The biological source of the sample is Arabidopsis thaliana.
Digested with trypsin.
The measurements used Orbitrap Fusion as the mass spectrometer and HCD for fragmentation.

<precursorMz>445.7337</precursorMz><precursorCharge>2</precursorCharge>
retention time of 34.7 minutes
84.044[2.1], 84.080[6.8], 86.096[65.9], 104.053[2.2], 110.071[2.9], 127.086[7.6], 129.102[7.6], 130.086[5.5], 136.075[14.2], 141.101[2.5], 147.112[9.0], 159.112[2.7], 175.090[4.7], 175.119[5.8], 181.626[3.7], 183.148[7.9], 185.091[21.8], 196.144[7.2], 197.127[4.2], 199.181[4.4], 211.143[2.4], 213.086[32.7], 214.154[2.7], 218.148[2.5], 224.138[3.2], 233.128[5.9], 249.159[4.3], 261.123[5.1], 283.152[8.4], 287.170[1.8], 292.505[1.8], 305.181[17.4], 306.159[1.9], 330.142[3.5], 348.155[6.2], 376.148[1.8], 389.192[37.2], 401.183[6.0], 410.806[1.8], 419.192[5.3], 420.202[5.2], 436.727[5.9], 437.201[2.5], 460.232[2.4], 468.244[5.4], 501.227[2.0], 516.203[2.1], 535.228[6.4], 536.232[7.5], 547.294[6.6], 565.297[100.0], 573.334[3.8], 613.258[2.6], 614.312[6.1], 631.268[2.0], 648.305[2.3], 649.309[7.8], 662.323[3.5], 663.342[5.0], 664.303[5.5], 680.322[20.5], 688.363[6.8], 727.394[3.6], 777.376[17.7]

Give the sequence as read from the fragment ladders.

Precursor: m/z 445.7337; charge: 2+; neutral mass: 889.453 Da.

From the C-terminus, the y series, with water plus one proton (19.018) as its origin:
y1 147.112: +128.094 = K
y2 218.148: +71.036 = A
y3 305.181: +87.033 = S
y4 468.244: +163.063 = Y
y5 565.297: +97.053 = P
y6 680.322: +115.025 = D
y7 777.376: +97.054 = P
Intact peptide (MH+) less the final y ion: 113.08 = L/I

Peptide matched to the spectrum: LPDPYSAK, computed mass 889.455 Da. The mass differences alone cannot distinguish L from I.

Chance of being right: 99%
Peak identities:
84.08 → Imm-K-NH3
86.10 → Imm-L/I
129.10 → y1-H2O
130.09 → y1-NH3
136.08 → Imm-Y
147.11 → y1
183.15 → a2
185.09 → internal PD-CO
211.14 → b2
213.09 → internal PD
218.15 → y2
233.13 → internal PY-CO
261.12 → internal PY
283.15 → y5(2+)
287.17 → y3-H2O
305.18 → y3
330.14 → internal PYS-H2O
348.16 → internal PYS
376.15 → internal DPY
389.19 → y7(2+)
419.19 → internal PYSA
436.73 → precursor-H2O(2+)
468.24 → y4
565.30 → y5
631.27 → internal PDPYSA
680.32 → y6
777.38 → y7